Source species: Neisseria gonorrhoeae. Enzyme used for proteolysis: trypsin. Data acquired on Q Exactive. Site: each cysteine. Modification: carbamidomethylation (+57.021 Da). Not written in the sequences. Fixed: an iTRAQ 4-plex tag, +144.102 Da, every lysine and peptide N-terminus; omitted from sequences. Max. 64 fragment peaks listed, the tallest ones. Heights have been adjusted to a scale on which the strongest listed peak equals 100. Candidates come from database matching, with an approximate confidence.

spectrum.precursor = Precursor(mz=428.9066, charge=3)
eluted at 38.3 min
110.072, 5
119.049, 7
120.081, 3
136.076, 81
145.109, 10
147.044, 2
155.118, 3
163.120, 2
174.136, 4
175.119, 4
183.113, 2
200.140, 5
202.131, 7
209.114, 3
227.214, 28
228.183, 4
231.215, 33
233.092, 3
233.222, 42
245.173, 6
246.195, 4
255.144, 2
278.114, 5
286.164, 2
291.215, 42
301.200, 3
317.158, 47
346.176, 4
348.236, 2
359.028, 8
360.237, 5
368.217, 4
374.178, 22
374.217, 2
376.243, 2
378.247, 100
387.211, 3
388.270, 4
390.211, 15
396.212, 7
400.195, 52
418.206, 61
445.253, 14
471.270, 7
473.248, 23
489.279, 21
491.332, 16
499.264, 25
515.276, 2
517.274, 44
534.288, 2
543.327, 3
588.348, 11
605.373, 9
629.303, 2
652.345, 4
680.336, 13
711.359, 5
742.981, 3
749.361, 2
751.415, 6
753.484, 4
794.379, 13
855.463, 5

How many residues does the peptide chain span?
Residue count: 9.

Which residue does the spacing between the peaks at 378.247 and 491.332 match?
Taking the difference yields 113.085, in agreement with leucine or isoleucine (L/I), residue mass 113.084.

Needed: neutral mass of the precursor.
1283.698 Da = 3 × (m/z − 1.00728).

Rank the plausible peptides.
GDTVYNISK (confidence 0.99)

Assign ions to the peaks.
| m/z | ion |
|---|---|
| 136.076 | Imm-Y |
| 145.109 | tag ion |
| 174.136 | a1 |
| 202.131 | b1 |
| 278.114 | internal YN |
| 291.215 | y1 |
| 317.158 | b2 |
| 360.237 | y2-H2O |
| 378.247 | y2 |
| 390.211 | a3 |
| 400.195 | b3-H2O |
| 418.206 | b3 |
| 489.279 | a4 |
| 491.332 | y3 |
| 499.264 | b4-H2O |
| 517.274 | b4 |
| 588.348 | y4-NH3 |
| 605.373 | y4 |
| 652.345 | a5 |
| 680.336 | b5 |
| 751.415 | y5-NH3 |
| 794.379 | b6 |

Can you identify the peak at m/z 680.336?
The signal at m/z 680.336 is annotated b5: the first 5 residues (GDTVY), charge 1+.

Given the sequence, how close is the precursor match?
The m/z should be 428.9061 in theory, so the error is +1.1 ppm.

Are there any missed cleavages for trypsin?
No missed sites.

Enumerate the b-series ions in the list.
b1, b2, b3, b4, b5 and b6.